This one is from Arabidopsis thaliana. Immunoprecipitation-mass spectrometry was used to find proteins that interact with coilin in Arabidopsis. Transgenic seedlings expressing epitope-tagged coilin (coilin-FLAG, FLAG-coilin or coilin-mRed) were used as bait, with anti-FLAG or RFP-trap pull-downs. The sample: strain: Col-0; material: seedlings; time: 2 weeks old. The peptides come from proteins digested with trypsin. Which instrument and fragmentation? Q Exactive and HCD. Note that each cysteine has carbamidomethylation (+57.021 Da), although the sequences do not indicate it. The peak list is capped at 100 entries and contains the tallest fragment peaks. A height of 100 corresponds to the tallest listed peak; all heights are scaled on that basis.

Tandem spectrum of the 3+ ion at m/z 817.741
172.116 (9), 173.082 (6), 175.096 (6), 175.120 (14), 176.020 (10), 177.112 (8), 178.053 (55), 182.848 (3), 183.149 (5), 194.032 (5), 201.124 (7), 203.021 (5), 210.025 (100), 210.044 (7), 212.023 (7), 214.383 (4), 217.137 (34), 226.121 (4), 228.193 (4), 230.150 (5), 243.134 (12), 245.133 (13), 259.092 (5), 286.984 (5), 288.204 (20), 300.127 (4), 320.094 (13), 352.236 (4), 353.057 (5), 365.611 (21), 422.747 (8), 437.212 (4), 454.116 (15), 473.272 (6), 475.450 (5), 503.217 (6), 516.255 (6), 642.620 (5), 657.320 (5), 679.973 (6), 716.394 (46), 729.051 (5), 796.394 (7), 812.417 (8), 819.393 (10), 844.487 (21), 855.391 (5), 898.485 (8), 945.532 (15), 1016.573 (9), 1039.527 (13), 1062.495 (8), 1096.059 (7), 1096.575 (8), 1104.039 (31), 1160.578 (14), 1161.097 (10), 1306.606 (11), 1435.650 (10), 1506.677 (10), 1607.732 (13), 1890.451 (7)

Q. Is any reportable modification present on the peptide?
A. No, there is none to report.

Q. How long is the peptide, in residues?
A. Number of residues: 20.

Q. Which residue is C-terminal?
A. R, that is, arginine.

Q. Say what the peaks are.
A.
175.12 → y1
217.14 → a2
245.13 → b2
288.20 → y2
422.75 → y7 2+
473.27 → y8 2+
503.22 → b4
716.39 → y6
844.49 → y7
945.53 → y8
1016.57 → y9
1039.53 → y17 2+
1104.04 → y18 2+
1160.58 → y19 2+
1306.61 → b10
1435.65 → b11
1506.68 → b12
1607.73 → b13

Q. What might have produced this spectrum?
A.
1. MLEEIEREFEEATKGLEELR - 0.99

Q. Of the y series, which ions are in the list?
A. y1, y2, y6, y7, y8, y9, y17, y18 and y19.